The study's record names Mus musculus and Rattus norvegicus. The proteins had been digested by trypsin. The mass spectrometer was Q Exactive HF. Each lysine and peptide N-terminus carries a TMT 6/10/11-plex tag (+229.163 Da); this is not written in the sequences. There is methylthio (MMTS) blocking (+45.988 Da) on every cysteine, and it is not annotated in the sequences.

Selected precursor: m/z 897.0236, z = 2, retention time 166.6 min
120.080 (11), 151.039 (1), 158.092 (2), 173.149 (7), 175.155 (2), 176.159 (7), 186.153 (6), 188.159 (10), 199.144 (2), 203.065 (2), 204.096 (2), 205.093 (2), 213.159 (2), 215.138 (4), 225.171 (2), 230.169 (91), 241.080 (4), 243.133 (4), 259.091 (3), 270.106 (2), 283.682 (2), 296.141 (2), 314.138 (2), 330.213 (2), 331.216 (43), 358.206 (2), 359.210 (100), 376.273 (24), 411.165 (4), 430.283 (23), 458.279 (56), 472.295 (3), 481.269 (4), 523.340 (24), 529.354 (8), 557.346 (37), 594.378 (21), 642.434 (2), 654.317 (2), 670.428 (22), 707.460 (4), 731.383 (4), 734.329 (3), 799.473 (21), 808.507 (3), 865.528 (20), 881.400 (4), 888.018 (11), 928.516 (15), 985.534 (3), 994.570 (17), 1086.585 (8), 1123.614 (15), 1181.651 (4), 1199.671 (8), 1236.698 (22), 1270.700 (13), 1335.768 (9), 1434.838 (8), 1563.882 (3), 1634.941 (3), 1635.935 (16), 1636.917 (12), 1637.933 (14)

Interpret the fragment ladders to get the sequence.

In neutral form, the 2+ precursor at m/z 897.0236 has a mass of 1792.033 Da.

y fragments, read from the C-terminus, starting with one water and one proton (19.018):
y1 376.273: +357.255 = K(+229.16)
y2 523.340: +147.067 = F
y3 594.378: +71.038 = A
y4 707.460: +113.082 = L/I
y5 808.507: +101.047 = T
y6 865.528: +57.021 = G
y7 994.570: +129.042 = E
y8 1123.614: +129.044 = E
y9 1236.698: +113.084 = L/I
y10 1335.768: +99.070 = V
y11 1434.838: +99.070 = V
MH+ minus the last y ion: 358.20 = E with the terminal +229.16

b series, read from the N-terminus, beginning at a proton (1.007):
b1 359.210: +358.203 = E with the terminal +229.16
b2 458.279: +99.069 = V
b3 557.346: +99.067 = V
b4 670.428: +113.082 = L/I
b5 799.473: +129.045 = E
b6 928.516: +129.043 = E
b7 985.534: +57.018 = G
b8 1086.585: +101.051 = T
b9 1199.671: +113.086 = L/I
b10 1270.700: +71.029 = A
From the end of the b ladder to the whole peptide (MH+, less water): 504.33 = a gap that fits F + K(+229.16) (order open)

This spectrum was matched to EVVLEEGTIAFK, which has a computed mass of 1792.039 Da. The ladders do not distinguish L from I.

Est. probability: 99%
Identified fragments:
120.080  F immonium
199.144  int. VV
213.159  int. VL
215.138  int. TI
230.169  whole tag
241.080  int. EE-H2O
243.133  int. LE
259.091  int. EE
331.216  a1
359.210  b1
376.273  y1
430.283  a2
458.279  b2
523.340  y2
529.354  a3
557.346  b3
594.378  y3
642.434  a4
670.428  b4
707.460  y4
799.473  b5
808.507  y5
865.528  y6
888.018  prec-H2O^2
928.516  b6
985.534  b7
994.570  y7
1086.585  b8
1123.614  y8
1181.651  b9-H2O
1199.671  b9
1236.698  y9
1270.700  b10
1335.768  y10
1434.838  y11